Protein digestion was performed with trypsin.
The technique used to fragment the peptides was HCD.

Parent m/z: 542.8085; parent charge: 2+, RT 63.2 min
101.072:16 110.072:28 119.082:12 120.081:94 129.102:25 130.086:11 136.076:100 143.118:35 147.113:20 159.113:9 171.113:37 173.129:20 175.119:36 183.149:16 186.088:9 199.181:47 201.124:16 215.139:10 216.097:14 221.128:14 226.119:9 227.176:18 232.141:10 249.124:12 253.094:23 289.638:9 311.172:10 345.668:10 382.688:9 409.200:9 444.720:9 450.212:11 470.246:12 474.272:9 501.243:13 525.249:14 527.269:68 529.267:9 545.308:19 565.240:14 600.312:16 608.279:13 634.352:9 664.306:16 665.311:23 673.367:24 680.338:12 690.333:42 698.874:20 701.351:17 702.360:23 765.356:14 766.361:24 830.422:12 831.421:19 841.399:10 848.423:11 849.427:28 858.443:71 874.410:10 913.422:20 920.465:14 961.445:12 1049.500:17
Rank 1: LLGQQALEGR, probability 99%
Modifications: none
Calculated mass: 1083.6037 Da
Mass error: -1.1 ppm
Matched intensity: 19%
Bond coverage: 6 of 9
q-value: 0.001
From protein: DNA-directed RNA polymerase subunit (RPA190, A0A1D8PEX3)
Protein's organism: Candida albicans
Precursor neutral mass: 1083.602 Da
Assigned peaks:
mz,ion
175.119,y1+
232.141,y2+
474.272,y4+
545.308,y5+
673.367,y6+
858.443,y8+
227.176,b2+
199.181,a2+
101.072,imm. Q